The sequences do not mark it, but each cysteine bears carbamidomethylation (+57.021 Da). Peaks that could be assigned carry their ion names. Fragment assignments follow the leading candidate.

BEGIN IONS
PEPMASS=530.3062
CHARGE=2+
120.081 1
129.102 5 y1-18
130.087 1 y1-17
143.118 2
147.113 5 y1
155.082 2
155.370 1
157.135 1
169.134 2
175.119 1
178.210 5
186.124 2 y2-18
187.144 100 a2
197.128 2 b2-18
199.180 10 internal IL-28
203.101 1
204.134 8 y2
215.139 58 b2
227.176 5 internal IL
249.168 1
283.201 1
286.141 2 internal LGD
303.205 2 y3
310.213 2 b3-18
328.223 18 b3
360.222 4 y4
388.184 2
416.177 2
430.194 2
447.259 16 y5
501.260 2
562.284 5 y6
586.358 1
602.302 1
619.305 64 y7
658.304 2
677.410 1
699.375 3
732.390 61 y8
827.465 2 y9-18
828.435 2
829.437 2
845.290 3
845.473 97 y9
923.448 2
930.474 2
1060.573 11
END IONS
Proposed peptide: TILLGDSGVGK
Assignment confidence: almost certain
Modified residues: none
Molecular formula: C46H82N12O16
Precursor mass error: +0.6 ppm
Explained intensity: 90%
Bond coverage: 9 of 10
Observed mass: 1058.598 Da

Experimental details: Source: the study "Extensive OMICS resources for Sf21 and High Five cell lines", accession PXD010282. Organisms in this study: Spodoptera frugiperda and Trichoplusia ni. Sample conditions: strain: High Five; material: cells; extract: tryptic peptides, high pH reversed-phase prefractionated; method: MaxQuant Andromeda peak list, HCD FTMS. Digestion protease: trypsin. The peak lists were processed by MaxQuant, which moves fragments of known charge to their 1+ m/z.